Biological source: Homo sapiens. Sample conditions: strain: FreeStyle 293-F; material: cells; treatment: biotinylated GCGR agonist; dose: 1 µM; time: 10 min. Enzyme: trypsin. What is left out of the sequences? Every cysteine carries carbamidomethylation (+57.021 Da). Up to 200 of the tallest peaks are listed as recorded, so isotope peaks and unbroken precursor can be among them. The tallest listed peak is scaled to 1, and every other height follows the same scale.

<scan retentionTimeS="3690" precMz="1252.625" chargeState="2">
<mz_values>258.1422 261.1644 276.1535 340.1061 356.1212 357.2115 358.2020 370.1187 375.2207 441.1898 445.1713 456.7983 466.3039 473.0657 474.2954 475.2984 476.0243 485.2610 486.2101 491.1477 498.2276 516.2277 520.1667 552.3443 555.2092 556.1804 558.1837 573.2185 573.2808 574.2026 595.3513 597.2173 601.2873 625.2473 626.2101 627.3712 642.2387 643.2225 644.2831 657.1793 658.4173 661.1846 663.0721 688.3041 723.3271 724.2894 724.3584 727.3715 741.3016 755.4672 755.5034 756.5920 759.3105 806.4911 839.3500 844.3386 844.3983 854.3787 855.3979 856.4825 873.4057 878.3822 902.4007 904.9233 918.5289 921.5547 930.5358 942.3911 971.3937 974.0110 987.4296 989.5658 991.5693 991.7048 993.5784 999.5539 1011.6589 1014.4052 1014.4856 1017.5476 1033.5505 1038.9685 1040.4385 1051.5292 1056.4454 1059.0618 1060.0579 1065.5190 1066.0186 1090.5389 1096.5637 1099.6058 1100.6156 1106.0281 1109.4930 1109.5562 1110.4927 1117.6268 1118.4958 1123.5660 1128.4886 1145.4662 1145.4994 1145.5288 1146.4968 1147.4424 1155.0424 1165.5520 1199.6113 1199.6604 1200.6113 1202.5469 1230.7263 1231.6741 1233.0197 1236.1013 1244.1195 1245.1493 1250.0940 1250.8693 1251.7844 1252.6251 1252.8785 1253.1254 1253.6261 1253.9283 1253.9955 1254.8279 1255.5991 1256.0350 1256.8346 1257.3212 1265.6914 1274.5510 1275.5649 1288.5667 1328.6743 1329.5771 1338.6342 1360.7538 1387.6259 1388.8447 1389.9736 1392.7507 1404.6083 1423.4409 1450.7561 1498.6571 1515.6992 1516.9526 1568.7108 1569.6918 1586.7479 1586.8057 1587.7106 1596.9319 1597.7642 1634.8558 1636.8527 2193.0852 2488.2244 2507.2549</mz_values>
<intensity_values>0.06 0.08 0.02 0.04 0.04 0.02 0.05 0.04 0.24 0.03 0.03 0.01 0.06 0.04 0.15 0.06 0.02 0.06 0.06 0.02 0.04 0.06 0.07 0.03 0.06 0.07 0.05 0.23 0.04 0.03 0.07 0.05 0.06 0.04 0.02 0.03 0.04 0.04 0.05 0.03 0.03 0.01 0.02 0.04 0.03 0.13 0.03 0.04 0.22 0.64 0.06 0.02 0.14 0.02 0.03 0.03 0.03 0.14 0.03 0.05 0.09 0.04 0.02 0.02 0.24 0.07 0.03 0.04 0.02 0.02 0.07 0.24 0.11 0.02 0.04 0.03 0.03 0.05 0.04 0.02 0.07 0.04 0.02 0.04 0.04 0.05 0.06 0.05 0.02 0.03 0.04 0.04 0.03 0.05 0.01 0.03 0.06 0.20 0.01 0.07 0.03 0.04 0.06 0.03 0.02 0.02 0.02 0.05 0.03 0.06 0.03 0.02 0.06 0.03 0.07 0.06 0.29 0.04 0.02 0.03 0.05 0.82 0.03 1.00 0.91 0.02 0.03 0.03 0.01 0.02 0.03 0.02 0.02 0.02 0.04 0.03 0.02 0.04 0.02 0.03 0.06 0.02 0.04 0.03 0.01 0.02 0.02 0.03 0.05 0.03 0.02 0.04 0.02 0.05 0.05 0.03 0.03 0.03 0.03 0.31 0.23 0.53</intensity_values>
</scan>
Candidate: EEENASVIDSAELQAYPALVVEK
Assignment confidence: secure, 99%
Other candidates: none close
Molecular formula: C109H174N26O41
Calculated mass: 2503.2330 Da
Protein: DNA-dependent protein kinase catalytic subunit (PRKDC, P78527)
Residues: 3427-3449
Protein's organism: Homo sapiens
Measured neutral mass: 2503.235 Da
Fragment annotation:
prec++ isotope: 1253.1254
prec++ 2nd isotope: 1253.6261
prec++: 1252.6251
y7+: 755.4672
prec-NH3++: 1244.1195
y8+: 918.5289
y3+: 375.2207
y9+: 989.5658
b5+: 573.2185
b7-H2O+: 741.3016
y10+: 1117.6268
y4+: 474.2954
b8-H2O+: 854.3787
b7+: 759.3105
b5-NH3+: 556.1804
y21++: 1123.5660
b9+: 987.4296
y4+ isotope: 475.2984
b5-H2O+: 555.2092
y11+: 1230.7263
b11+: 1145.4994
y2-H2O+: 258.1422
b13+: 1387.6259
b14+: 1515.6992
y3-NH3+: 358.2020
y20++: 1059.0618
b6-NH3+: 643.2225
b3-H2O+: 370.1187
b6-H2O+: 642.2387
b15-NH3+: 1569.6918
b12+ isotope: 1275.5649
b10-H2O+: 1056.4454
y10-H2O+: 1099.6058
b11-NH3+: 1128.4886
b14-NH3+: 1498.6571
y10-H2O+ isotope: 1100.6156
y6+: 658.4173
y2+: 276.1535
b12+: 1274.5510
b15-H2O+: 1568.7108
y3-H2O+: 357.2115
b11+ isotope: 1146.4968